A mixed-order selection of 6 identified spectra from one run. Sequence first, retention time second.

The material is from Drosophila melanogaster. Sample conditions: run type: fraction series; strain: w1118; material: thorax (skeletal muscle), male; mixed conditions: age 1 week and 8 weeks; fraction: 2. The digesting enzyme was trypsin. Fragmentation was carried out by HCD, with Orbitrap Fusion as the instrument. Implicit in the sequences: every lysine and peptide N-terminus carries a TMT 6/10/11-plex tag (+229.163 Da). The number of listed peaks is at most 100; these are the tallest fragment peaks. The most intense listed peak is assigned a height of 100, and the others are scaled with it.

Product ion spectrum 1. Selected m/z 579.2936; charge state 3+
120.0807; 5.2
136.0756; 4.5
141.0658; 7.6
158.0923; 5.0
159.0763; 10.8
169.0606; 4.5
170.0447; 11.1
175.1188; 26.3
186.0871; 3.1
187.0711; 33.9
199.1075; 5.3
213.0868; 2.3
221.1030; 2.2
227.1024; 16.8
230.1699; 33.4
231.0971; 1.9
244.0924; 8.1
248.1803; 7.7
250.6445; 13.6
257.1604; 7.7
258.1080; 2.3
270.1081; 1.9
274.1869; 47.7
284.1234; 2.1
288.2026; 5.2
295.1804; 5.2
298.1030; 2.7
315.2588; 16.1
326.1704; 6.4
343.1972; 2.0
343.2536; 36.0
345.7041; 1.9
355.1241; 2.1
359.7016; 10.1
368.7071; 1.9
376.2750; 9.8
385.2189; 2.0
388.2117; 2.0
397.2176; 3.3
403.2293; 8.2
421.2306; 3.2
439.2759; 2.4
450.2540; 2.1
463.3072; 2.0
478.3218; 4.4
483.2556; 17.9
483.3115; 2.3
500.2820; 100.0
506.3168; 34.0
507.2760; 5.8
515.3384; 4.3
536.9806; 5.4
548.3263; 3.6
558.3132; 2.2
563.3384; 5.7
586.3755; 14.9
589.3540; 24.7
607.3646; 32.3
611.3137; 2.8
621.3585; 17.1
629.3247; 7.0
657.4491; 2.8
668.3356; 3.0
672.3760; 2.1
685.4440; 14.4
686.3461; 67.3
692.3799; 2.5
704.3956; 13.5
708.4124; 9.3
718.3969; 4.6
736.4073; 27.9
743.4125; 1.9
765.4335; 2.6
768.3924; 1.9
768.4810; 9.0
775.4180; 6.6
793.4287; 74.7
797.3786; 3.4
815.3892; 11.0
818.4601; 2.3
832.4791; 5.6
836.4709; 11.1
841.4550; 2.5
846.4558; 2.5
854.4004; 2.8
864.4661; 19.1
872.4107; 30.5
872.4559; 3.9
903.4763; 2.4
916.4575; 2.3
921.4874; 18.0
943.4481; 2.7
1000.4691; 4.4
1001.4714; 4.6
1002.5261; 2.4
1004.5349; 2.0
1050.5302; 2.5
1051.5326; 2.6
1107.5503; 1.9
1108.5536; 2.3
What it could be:
1. IYTEGAGEGEPEVR (0.99)
Annotated peaks: 136.0756 [imm(Y)], 158.0923 [y1-NH3], 159.0763 [int EG-CO], 169.0606 [int EG-H2O], 175.1188 [y1], 186.0871 [int GAG], 187.0711 [int EG], 199.1075 [int EP-CO], 213.0868 [int TE-H2O], 227.1024 [int EP], 230.1699 [whole tag], 231.0971 [int TE], 244.0924 [int GEG], 250.6445 [y4++], 257.1604 [y2-NH3], 258.1080 [int EGA], 274.1869 [y2], 284.1234 [int GEP], 315.2588 [a1], 326.1704 [int PEV], 343.2536 [b1], 385.2189 [y3-H2O], 403.2293 [y3], 478.3218 [a2], 483.2556 [y4-NH3], 500.2820 [y4], 506.3168 [b2], 589.3540 [b3-H2O], 607.3646 [b3], 611.3137 [y5-H2O], 629.3247 [y5], 668.3356 [y6-H2O], 686.3461 [y6], 708.4124 [a4], 718.3969 [b4-H2O], 736.4073 [b4], 765.4335 [a5], 775.4180 [b5-H2O], 793.4287 [b5], 797.3786 [y7-H2O], 815.3892 [y7], 836.4709 [a6], 846.4558 [b6-H2O], 854.4004 [y8-H2O], 864.4661 [b6], 872.4107 [y8], 903.4763 [b7-H2O], 921.4874 [b7], 943.4481 [y9], 1000.4691 [y10], 1001.4714 [y10 M+1], 1050.5302 [b8], 1051.5326 [b8 M+1], 1107.5503 [b9], 1108.5536 [b9 M+1]
Likely also present: ITAAVM(ox)HM(ox)GGMK/3 at m/z 579.65, with 376.2750 [y1], 515.3384 [b3], 586.3755 [b4], 621.3585 [y4], 685.4440 [b5], 768.3924 [y5], 832.4791 [b6]
RT: 41.6 min

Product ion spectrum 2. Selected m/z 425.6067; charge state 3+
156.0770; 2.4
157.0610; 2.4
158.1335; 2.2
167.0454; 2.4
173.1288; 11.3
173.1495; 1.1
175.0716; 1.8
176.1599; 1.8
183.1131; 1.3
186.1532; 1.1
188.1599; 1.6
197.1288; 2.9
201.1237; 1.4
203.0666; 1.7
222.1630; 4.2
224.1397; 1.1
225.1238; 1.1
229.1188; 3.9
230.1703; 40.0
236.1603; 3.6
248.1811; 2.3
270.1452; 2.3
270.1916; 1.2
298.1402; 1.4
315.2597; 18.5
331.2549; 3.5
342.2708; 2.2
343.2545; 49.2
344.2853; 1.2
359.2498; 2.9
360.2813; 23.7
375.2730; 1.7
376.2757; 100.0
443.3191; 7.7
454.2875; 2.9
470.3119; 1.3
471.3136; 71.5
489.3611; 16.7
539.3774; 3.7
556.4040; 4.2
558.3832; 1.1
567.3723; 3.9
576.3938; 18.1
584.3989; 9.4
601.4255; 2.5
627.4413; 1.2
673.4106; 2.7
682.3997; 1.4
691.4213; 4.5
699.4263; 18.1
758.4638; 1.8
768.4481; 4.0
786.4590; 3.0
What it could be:
1. IQLDSLK (0.99)
Annotated peaks: 173.1288 [int SL-CO], 175.0716 [int DS-CO], 183.1131 [int SL-H2O], 201.1237 [int SL], 203.0666 [int DS], 229.1188 [int LD], 230.1703 [whole tag], 315.2597 [a1], 343.2545 [b1], 359.2498 [y1-NH3], 376.2757 [y1], 443.3191 [a2], 454.2875 [b2-NH3], 471.3136 [b2], 489.3611 [y2], 556.4040 [a3], 558.3832 [y3-H2O], 567.3723 [b3-NH3], 576.3938 [y3], 584.3989 [b3], 673.4106 [y4-H2O], 682.3997 [b4-NH3], 691.4213 [y4], 699.4263 [b4], 758.4638 [a5], 768.4481 [b5-H2O], 786.4590 [b5]
RT: 74.4 min

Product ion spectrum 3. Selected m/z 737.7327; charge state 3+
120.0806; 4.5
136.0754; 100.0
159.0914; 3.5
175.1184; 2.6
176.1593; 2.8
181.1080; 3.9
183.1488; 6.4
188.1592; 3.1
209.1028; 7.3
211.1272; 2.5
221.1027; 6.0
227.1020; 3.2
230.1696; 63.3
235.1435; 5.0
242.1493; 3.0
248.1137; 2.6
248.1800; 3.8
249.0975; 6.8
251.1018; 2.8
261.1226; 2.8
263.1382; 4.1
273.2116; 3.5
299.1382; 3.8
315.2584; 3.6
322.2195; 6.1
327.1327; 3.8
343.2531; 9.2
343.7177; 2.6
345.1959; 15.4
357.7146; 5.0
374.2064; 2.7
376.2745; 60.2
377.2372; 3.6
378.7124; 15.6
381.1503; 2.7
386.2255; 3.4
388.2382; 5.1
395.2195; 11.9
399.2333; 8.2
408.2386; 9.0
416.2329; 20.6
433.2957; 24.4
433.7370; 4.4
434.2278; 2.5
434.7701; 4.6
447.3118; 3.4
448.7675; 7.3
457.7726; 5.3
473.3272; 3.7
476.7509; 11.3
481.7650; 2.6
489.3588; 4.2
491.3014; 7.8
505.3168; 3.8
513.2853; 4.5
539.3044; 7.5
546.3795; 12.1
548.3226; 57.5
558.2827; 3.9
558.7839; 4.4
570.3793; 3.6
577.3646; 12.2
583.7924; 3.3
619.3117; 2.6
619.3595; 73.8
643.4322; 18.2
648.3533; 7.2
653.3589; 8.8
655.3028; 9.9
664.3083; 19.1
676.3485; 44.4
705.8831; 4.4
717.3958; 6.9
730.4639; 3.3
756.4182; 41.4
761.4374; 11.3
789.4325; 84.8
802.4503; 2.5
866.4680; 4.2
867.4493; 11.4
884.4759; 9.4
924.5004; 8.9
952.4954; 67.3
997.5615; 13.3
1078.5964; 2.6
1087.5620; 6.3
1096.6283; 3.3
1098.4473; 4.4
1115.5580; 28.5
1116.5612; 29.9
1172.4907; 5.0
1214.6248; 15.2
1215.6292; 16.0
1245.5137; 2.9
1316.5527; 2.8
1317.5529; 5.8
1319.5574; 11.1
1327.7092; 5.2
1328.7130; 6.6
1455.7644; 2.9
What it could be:
1. DAPYLYYVLQHAGDK (0.99)
Annotated peaks: 136.0754 [imm(Y)], 181.1080 [int HA-CO], 209.1028 [int HA], 230.1696 [whole tag], 235.1435 [int YV-CO], 242.1493 [int LQ], 261.1226 [int PY], 263.1382 [int YV], 299.1382 [int YY-CO], 327.1327 [int YY], 345.1959 [b1], 374.2064 [int PYL], 376.2745 [y1], 378.7124 [y5++], 381.1503 [int HAGD], 388.2382 [a2], 416.2329 [b2], 433.7370 [y6-H2O++], 434.2278 [y6-NH3++], 491.3014 [y2], 513.2853 [b3], 548.3226 [y3], 619.3595 [y4], 648.3533 [a4], 676.3485 [b4], 756.4182 [y5], 761.4374 [a5], 789.4325 [b5], 866.4680 [y6-H2O], 867.4493 [y6-NH3], 884.4759 [y6], 924.5004 [a6], 952.4954 [b6], 997.5615 [y7], 1087.5620 [a7], 1096.6283 [y8], 1115.5580 [b7], 1116.5612 [b7 M+1], 1214.6248 [b8], 1215.6292 [b8 M+1], 1327.7092 [b9], 1328.7130 [b9 M+1], 1455.7644 [b10]
RT: 110.9 min

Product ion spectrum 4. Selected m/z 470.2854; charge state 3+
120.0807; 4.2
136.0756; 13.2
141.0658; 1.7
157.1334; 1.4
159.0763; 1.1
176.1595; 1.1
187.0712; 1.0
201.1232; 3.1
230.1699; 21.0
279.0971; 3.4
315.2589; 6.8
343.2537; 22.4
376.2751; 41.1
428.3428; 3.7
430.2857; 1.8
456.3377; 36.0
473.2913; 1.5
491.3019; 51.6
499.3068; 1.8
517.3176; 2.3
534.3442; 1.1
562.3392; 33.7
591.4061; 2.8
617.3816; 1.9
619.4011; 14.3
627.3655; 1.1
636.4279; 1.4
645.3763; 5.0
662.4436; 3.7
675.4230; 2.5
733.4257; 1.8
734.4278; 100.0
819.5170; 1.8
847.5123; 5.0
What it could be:
1. LLYDLADK (0.99)
Annotated peaks: 136.0756 [imm(Y)], 159.0763 [int AD-CO], 187.0712 [int AD], 230.1699 [whole tag], 279.0971 [int YD], 315.2589 [a1], 343.2537 [b1], 376.2751 [y1], 428.3428 [a2], 456.3377 [b2], 473.2913 [y2-H2O], 491.3019 [y2], 562.3392 [y3], 591.4061 [a3], 619.4011 [b3], 675.4230 [y4], 734.4278 [b4], 819.5170 [a5], 847.5123 [b5]
RT: 98.4 min

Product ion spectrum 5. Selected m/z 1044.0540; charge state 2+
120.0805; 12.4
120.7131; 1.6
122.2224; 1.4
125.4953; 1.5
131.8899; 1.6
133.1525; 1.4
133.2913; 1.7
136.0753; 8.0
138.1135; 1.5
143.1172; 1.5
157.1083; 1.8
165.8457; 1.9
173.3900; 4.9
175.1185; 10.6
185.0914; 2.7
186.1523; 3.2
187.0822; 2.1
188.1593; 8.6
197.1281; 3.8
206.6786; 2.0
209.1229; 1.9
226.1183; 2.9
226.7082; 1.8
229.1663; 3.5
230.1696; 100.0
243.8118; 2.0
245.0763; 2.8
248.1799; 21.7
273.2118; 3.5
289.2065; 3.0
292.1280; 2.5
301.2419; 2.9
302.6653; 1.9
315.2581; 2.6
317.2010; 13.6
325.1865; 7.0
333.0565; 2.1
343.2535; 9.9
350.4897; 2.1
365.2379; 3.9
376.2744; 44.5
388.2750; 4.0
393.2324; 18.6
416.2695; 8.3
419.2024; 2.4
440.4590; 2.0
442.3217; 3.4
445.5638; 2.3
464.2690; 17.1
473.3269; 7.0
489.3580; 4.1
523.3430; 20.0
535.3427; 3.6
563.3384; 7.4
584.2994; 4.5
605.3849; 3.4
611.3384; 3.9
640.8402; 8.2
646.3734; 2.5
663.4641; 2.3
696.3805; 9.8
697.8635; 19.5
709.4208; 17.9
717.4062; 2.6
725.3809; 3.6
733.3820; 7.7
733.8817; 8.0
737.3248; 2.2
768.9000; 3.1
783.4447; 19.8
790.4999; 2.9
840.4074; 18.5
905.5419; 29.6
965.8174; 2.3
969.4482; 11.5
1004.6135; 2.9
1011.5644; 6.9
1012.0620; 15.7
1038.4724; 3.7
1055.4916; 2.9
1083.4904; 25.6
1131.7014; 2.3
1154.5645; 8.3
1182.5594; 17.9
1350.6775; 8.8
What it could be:
1. YAFNDENVPVWFK (0.99)
Annotated peaks: 120.0805 [imm(F)], 136.0753 [imm(Y)], 230.1696 [whole tag], 365.2379 [a1], 376.2744 [y1], 393.2324 [b1], 464.2690 [b2], 523.3430 [y2], 611.3384 [b3], 709.4208 [y3], 725.3809 [b4], 840.4074 [b5], 905.5419 [y5], 969.4482 [b6], 1004.6135 [y6], 1055.4916 [a7], 1083.4904 [b7], 1154.5645 [a8], 1182.5594 [b8]
RT: 116.5 min

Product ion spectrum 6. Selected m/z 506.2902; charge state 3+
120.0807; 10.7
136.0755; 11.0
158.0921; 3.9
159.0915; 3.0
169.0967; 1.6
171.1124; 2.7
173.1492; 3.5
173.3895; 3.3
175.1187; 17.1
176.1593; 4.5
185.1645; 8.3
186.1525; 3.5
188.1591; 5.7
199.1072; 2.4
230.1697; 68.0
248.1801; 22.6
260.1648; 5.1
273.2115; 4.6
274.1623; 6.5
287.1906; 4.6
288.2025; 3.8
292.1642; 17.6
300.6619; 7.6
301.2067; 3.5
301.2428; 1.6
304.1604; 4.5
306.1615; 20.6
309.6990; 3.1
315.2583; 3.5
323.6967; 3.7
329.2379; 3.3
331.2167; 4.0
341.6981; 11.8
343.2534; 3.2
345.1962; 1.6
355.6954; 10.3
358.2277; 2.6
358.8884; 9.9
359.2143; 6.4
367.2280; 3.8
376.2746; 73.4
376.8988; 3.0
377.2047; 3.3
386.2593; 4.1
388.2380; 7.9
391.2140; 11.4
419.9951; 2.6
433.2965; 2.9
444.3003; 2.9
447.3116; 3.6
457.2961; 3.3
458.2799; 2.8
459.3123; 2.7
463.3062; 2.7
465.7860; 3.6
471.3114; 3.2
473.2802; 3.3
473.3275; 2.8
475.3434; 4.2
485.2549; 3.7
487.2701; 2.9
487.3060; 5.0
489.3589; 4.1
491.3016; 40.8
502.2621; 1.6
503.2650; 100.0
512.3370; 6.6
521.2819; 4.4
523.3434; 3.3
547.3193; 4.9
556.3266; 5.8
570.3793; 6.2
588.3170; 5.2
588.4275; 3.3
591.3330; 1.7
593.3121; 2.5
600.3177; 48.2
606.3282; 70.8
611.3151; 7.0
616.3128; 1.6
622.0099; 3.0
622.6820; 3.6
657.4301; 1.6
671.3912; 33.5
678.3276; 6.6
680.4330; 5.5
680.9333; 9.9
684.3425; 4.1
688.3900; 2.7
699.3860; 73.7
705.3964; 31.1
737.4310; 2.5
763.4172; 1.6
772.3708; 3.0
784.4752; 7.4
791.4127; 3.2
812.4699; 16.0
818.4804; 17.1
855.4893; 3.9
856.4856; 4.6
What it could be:
1. GTDPVLVDDK (0.99)
Annotated peaks: 230.1697 [whole tag], 287.1906 [b1], 376.2746 [y1], 388.2380 [b2], 485.2549 [b3-H2O], 491.3016 [y2], 503.2650 [b3], 588.3170 [y3-H2O], 600.3177 [b4], 606.3282 [y3], 671.3912 [a5], 699.3860 [b5], 705.3964 [y4], 784.4752 [a6], 812.4699 [b6], 818.4804 [y5]
RT: 53.6 min